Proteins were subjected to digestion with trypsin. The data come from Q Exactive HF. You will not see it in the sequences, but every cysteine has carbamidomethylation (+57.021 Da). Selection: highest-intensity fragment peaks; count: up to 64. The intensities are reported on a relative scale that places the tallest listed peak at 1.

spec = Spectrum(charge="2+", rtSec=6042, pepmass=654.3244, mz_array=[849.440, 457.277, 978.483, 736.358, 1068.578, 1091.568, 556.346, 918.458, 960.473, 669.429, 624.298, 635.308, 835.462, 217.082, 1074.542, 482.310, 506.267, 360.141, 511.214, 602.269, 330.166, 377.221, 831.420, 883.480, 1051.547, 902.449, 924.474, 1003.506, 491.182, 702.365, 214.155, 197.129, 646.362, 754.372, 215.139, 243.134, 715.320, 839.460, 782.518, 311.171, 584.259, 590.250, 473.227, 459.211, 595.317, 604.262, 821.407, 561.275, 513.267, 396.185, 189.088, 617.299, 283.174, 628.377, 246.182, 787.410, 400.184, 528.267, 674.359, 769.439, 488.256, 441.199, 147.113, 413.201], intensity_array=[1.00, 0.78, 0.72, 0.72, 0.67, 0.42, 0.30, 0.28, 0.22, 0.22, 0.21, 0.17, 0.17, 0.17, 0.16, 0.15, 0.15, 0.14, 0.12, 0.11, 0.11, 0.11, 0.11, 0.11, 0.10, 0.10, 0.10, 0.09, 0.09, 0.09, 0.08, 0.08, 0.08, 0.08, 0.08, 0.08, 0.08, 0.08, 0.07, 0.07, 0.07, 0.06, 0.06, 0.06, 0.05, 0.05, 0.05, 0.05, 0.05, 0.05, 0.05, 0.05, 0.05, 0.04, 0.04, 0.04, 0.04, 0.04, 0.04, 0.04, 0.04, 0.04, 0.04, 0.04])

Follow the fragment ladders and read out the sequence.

Neutral precursor mass: 1306.634 Da, from m/z 654.3244 at charge 2+.

y series (read from the C-terminus; start 19.018, water plus a proton):
y1 147.113: +128.095 = K
y2 246.182: +99.069 = V
y3 377.221: +131.039 = M
y4 506.267: +129.046 = E
y5 635.308: +129.041 = E
y6 736.358: +101.050 = T
y7 849.440: +113.082 = L/I
y8 978.483: +129.043 = E
y9 1091.568: +113.085 = L/I
From: last y ion; to: whole peptide (MH+); difference: 216.07 = possibly D + T, or E + S (order not shown)

Reading the b ions from the N-terminus, with a proton (1.007) as the start:
b2 217.082: +216.075 = possibly D + T, or E + S (order not shown)
b3 330.166: +113.084 = L/I
b4 459.211: +129.045 = E

From these steps alone: (216.075 Da)LELTEEMVK. Mass does not tell L from I, so L stands for either.

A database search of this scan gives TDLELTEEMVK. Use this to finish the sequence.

TD accounts for the 216.075 gap (calc. 216.075).
The peptide's calculated mass is 1306.633 Da.

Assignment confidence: 99%
Matched peaks: 147.113 y1, 246.182 y2, 377.221 y3, 506.267 y4, 635.308 y5, 736.358 y6, 849.440 y7, 978.483 y8, 1091.568 y9, 217.082 b2, 330.166 b3, 459.211 b4, 488.256 y4-H2O, 617.299 y5-H2O, 960.473 y8-H2O, 1074.542 y9-NH3, 441.199 b4-H2O, 189.088 a2, 197.129 internal LT-H2O, 215.139 internal LT, 243.134 internal LE, 360.141 internal TEE, 473.227 internal ELTE, 491.182 internal TEEM